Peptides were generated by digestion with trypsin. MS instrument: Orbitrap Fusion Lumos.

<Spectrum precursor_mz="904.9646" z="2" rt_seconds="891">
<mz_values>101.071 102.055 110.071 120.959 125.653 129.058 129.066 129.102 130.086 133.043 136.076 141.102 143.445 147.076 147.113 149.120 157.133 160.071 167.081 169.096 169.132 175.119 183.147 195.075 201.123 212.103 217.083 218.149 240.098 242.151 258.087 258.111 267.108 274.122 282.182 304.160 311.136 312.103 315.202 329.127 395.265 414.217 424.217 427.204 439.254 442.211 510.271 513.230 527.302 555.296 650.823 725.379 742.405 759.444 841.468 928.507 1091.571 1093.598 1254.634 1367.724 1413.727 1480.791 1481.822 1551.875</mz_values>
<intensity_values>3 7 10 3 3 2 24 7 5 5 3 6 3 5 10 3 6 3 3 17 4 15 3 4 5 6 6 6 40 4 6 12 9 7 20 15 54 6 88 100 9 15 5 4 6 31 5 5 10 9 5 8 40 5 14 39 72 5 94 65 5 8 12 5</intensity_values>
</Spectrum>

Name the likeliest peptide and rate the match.
C(+57.02)PALLYYSVPVLEER (secure, 99%)

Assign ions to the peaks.
m/z 175.119: y_1
m/z 304.160: y_2
m/z 742.405: y_6
m/z 841.468: y_7
m/z 928.507: y_8
m/z 1091.571: y_9
m/z 1254.634: y_10
m/z 1367.724: y_11
m/z 1480.791: y_12
m/z 258.087: b_2
m/z 329.127: b_3
m/z 442.211: b_4
m/z 555.296: b_5
m/z 725.379: y_6-NH3
m/z 133.043: a_1
m/z 414.217: a_4
m/z 527.302: a_5
m/z 141.102: internal PA-CO
m/z 169.096: internal PA
m/z 282.182: internal PAL
m/z 395.265: internal PALL
m/z 439.254: internal PVLE
m/z 513.230: internal YYSV
m/z 102.055: Imm-E
m/z 136.076: Imm-Y

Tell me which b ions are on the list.
b2, b3, b4 and b5.

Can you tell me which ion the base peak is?
Identity of m/z 329.127: b_3 - the first 3 residues (CPA), charge 1+.